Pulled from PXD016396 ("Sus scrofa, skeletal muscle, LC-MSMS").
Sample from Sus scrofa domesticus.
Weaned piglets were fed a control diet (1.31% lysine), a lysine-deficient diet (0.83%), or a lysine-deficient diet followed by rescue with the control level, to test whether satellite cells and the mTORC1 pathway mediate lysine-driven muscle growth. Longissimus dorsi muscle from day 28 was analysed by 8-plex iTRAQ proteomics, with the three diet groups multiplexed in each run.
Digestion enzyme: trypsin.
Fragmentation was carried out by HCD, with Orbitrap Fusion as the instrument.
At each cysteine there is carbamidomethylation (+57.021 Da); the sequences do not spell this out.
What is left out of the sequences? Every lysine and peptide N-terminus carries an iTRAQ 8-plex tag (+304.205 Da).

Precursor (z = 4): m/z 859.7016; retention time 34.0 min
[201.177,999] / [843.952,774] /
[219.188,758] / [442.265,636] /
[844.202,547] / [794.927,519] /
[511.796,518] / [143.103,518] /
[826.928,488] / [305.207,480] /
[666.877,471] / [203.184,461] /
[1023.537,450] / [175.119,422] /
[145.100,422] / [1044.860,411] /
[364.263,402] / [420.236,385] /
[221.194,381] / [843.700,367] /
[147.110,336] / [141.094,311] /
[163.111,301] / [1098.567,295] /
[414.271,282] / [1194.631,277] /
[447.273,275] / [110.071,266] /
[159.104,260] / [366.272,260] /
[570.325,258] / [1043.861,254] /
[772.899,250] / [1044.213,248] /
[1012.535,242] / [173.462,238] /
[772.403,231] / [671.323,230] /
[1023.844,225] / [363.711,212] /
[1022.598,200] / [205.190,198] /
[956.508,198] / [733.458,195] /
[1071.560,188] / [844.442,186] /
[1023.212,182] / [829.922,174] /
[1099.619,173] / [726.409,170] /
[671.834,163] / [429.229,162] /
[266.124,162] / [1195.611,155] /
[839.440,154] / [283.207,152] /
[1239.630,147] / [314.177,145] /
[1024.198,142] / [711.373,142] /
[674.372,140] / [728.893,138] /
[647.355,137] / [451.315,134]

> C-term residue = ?
Arginine (R).

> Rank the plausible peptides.
HQGVMVGM[Oxidation]GQKDSYVGDEAQSKR
Certainty: fairly high, 90%
Alternatives: HQGVM[Oxidation]VGMGQKDSYVGDEAQSKR (very low, 5%)
The fragments leave the site open.

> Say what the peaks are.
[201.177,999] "none" / [843.952,774] "precursor-CH4SO^4 M+1" /
[219.188,758] "none" / [442.265,636] "b1" /
[844.202,547] "precursor-CH4SO^4 M+2" / [794.927,519] "none" /
[511.796,518] "y6^2" / [143.103,518] "none" /
[826.928,488] "none" / [305.207,480] "none" /
[666.877,471] "none" / [203.184,461] "none" /
[1023.537,450] "none" / [175.119,422] "y1" /
[145.100,422] "none" / [1044.860,411] "none" /
[364.263,402] "none" / [420.236,385] "b5-H2O^2" /
[221.194,381] "none" / [843.700,367] "precursor-CH4SO^4" /
[147.110,336] "none" / [141.094,311] "none" /
[163.111,301] "none" / [1098.567,295] "none" /
[414.271,282] "a1" / [1194.631,277] "y8" /
[447.273,275] "y5^2" / [110.071,266] "imm H" /
[159.104,260] "none" / [366.272,260] "none" /
[570.325,258] "b2" / [1043.861,254] "none" /
[772.899,250] "y11^2 M+1" / [1044.213,248] "none" /
[1012.535,242] "none" / [173.462,238] "none" /
[772.403,231] "y11^2" / [671.323,230] "none" /
[1023.844,225] "none" / [363.711,212] "b4^2" /
[1022.598,200] "y6" / [205.190,198] "none" /
[956.508,198] "b6" / [733.458,195] "none" /
[1071.560,188] "none" / [844.442,186] "none" /
[1023.212,182] "none" / [829.922,174] "y12^2" /
[1099.619,173] "none" / [726.409,170] "b4" /
[671.834,163] "none" / [429.229,162] "b5^2" /
[266.124,162] "none" / [1195.611,155] "none" /
[839.440,154] "b5-H2O" / [283.207,152] "none" /
[1239.630,147] "none" / [314.177,145] "b3^2" /
[1024.198,142] "none" / [711.373,142] "none" /
[674.372,140] "none" / [728.893,138] "y10^2" /
[647.355,137] "y9^2" / [451.315,134] "none"

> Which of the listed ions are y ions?
y1, y5, y6, y8, y9, y10, y11 and y12.